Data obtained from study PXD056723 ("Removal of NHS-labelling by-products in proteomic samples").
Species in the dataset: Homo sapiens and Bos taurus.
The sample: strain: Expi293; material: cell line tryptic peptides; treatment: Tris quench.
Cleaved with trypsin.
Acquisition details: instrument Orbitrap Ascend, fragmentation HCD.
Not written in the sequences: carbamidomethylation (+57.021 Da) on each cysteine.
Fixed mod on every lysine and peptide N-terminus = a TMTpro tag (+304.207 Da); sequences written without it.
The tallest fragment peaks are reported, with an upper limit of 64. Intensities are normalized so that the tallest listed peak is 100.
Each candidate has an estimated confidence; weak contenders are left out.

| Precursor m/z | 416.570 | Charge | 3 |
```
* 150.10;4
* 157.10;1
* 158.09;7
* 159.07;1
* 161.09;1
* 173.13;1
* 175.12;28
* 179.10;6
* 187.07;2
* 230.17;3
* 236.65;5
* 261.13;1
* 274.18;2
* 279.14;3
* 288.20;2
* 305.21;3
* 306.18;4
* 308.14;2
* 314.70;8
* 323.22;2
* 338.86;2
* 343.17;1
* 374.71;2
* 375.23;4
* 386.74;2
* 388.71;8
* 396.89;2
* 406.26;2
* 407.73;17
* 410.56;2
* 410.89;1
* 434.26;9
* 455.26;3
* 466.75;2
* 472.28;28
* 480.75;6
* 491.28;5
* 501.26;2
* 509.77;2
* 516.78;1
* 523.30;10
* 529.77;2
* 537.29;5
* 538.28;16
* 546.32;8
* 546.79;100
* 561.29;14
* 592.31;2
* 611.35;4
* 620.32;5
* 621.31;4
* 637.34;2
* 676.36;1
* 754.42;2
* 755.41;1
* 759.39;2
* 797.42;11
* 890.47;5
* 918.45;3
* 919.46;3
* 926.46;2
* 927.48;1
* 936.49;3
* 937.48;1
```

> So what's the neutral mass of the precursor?
1246.688 Da [(m/z − 1.00728) × 3].

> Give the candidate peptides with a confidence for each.
EGERPSLR - confident, 99%

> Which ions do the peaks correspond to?
175.12 -> y1 | 472.28 -> y4 | 407.73 -> y7(2+) | 797.42 -> y7-17 | 434.26 -> b1 | 314.70 -> y5(2+) | 388.71 -> b4(2+) | 158.09 -> y1-17 | 480.75 -> b6(2+) | 236.65 -> y4(2+) | 620.32 -> b3 | 537.29 -> b7(2+) | 491.28 -> b2 | 375.23 -> y3 | 611.35 -> y5-17 | 306.18 -> y5-17(2+) | 305.21 -> intact tag | 455.26 -> y4-17 | 187.07 -> int(GE) | 410.56 -> prec-18(3+) | 759.39 -> b4-17 | 592.31 -> a3 | 406.26 -> a1 | 288.20 -> y2 | 159.07 -> int(GE-28) | 343.17 -> int(GER) | 410.89 -> prec-17(3+)

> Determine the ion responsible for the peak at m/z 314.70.
The ion y5(2+) accounts for m/z 314.70: the last 5 residues (RPSLR), charge 2+.